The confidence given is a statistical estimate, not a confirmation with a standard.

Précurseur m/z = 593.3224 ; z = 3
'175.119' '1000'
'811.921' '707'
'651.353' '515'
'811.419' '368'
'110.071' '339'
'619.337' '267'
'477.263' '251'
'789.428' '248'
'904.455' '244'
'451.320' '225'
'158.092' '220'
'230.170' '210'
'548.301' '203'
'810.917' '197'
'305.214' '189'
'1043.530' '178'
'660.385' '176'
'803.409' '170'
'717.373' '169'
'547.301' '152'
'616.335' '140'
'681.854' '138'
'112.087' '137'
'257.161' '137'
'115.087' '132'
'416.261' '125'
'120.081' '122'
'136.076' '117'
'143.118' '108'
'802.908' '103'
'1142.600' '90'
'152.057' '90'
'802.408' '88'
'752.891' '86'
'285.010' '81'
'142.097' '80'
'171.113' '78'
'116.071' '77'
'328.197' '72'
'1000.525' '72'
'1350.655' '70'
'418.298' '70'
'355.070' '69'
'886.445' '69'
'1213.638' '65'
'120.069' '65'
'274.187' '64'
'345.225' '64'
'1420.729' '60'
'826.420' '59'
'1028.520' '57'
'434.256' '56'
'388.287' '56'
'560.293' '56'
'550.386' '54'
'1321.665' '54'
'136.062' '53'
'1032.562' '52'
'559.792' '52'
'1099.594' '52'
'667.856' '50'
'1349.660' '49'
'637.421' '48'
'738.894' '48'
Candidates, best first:
- [+304.2071]-GDAAVRDELMAAVR | confident, 99%
PTMs: a TMTpro tag on the N-terminus
Elemental formula: C68[13C]7H129N21[15N]2O24S
Cleavages seen: 11 of 13
Peak labels: {"immonium R-NH3": 112.09, "internal AV-CO": 143.12, "y1-NH3": 158.09, "internal AV": 171.11, "y1": 175.12, "y2-NH3": 257.16, "y2": 274.19, "tag ion": 305.21, "y3-NH3": 328.20, "y3": 345.23, "y4": 416.26, "b2": 477.26, "y5": 547.30, "b3": 548.30, "b8^2+": 559.79, "b8^2+ M+1": 560.29, "b9^2+": 616.34, "b4": 619.34, "y12^2+": 651.35, "y6": 660.39, "b10^2+": 681.85, "b11^2+": 717.37, "b12^2+": 752.89, "y7": 789.43, "y8-H2O": 886.45, "y8": 904.46, "y9-NH3": 1043.53, "y10-NH3": 1142.60}

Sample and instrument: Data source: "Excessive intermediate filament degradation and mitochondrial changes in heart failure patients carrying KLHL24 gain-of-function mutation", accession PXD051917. The sample was taken from Homo sapiens. The peptides come from proteins digested with trypsin. Which instrument and fragmentation? Orbitrap Exploris 480 and HCD.